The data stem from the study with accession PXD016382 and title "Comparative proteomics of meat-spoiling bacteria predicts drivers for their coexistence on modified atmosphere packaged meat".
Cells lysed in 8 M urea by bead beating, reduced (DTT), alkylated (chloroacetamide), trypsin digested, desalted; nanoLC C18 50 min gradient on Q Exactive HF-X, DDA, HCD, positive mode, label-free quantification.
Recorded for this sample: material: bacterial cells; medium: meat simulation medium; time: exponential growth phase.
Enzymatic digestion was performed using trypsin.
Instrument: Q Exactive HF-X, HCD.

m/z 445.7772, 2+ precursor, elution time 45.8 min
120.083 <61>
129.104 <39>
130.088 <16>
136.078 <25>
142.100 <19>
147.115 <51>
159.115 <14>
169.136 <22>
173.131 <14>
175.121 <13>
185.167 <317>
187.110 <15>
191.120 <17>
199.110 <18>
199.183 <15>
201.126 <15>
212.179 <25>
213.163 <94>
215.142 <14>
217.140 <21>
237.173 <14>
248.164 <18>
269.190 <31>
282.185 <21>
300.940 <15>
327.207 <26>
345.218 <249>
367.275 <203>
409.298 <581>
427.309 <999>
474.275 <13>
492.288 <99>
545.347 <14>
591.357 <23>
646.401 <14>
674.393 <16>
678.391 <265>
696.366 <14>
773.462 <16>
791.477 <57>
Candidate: VLSVFPTK (confident, 99%)
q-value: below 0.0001
Protein match: PTS N-acetylglucosamine transporter subunit IIABC (CKN69_05690, A0A5E9H5C4)
Organism: Carnobacterium divergens
Order not fixed by the main ion series: none
Assigned peaks:
immonium F 120.083
y1-H2O 129.104
y1-NH3 130.088
y1 147.115
a2 185.167
b2 213.163
y2 248.164
b3-H2O 282.185
y3-H2O 327.207
y3 345.218
y4-H2O 474.275
y4 492.288
y5 591.357
y6 678.391
y7-H2O 773.462
y7 791.477